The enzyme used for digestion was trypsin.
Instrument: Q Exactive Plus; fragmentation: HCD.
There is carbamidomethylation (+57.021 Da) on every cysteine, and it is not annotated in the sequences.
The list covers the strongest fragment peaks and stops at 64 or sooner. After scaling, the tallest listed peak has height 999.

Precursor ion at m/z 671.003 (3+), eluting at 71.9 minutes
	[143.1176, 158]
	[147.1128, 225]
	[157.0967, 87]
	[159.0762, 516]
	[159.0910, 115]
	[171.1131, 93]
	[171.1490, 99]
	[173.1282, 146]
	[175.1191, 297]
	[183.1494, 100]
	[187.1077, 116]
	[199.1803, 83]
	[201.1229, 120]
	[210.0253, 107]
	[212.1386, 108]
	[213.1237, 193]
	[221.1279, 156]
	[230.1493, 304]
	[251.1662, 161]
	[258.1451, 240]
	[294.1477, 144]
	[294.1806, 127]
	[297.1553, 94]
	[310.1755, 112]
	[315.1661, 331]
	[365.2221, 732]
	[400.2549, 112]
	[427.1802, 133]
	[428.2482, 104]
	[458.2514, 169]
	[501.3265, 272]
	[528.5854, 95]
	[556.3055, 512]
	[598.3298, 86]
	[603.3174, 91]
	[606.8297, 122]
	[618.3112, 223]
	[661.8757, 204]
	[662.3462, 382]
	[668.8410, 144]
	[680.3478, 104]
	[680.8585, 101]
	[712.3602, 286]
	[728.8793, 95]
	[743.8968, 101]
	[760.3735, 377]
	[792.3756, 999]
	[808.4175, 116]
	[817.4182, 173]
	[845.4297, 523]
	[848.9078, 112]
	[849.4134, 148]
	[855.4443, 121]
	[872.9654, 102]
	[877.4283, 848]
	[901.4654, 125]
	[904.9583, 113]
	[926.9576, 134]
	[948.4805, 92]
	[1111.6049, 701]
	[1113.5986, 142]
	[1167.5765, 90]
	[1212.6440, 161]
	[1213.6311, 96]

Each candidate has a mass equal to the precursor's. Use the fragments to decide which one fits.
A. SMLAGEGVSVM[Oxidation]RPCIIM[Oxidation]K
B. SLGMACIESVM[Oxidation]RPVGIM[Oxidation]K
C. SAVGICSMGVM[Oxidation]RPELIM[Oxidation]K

C
Matched b and y ions by option: 3 for A, 5 for B and 13 for C.

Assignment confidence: very likely, 85%
Other contenders: SAVGICSM[Oxidation]GVMRPELIM[Oxidation]K (long shot, 15%)
Ion assignments (top candidate): 147.1128: y1; 159.0762: b2; 230.1493: a3; 258.1451: b3; 294.1477: y2; 297.1553: b4-H2O; 315.1661: b4; 400.2549: a5; 428.2482: b5; 603.3174: y10++; 618.3112: y16+++; 668.8410: y11++; 712.3602: y12++; 760.3735: y13-CH4SO++; 792.3756: y13++; 845.4297: y15-CH4SO++; 848.9078: y14++; 849.4134: y14++ 13C; 877.4283: y15++; 926.9576: y16++